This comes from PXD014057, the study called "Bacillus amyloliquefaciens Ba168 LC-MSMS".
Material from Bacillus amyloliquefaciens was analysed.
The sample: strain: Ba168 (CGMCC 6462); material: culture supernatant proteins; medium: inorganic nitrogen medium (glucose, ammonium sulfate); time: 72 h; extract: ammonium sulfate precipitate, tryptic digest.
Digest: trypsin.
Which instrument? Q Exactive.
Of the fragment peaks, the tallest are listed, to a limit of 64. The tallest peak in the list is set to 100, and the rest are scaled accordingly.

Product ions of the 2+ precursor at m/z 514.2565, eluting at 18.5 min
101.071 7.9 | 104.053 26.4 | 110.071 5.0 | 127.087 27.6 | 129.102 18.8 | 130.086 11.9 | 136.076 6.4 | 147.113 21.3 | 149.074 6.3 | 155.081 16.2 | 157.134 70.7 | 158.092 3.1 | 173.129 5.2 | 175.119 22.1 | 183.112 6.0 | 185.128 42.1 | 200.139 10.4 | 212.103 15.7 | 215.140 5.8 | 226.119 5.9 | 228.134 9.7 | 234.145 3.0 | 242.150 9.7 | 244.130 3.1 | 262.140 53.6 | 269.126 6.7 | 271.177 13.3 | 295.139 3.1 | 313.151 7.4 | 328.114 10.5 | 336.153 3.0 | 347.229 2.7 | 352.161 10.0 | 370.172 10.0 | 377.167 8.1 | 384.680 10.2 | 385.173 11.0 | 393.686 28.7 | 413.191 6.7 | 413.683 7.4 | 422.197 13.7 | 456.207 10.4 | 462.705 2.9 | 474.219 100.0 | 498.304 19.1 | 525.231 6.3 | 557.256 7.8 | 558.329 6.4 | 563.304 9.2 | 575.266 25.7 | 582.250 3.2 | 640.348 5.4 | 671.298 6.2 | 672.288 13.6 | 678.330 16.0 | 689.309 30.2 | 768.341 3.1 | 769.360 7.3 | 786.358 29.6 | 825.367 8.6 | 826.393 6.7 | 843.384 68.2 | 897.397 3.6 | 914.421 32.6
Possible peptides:
- LAGPNTPDDK: very strong
Modifications: none; Elemental formula: C43H70N12O17; Explained intensity: 77%; Measured neutral mass: 1026.498 Da
Matched peaks:
internal GP-CO	127.087
y1-H2O	129.102
y1-NH3	130.086
y1	147.113
internal GP	155.081
a2	157.134
b2	185.128
internal PN	212.103
internal AGP	226.119
b3	242.150
y2-H2O	244.130
y2	262.140
internal GPN	269.126
internal PNT-H2O	295.139
internal PNT	313.151
internal PDD	328.114
y6-H2O++	336.153
internal GPNT	370.172
y3	377.167
y7-H2O++	384.680
y7-NH3++	385.173
y7++	393.686
y8-H2O++	413.191
y8-NH3++	413.683
y8++	422.197
y4-H2O	456.207
y4	474.219
internal PNTPD	525.231
y5-H2O	557.256
y5	575.266
y6-H2O	671.298
y6-NH3	672.288
y6	689.309
y7	786.358
y8-H2O	825.367
y8	843.384
y9-NH3	897.397
y9	914.421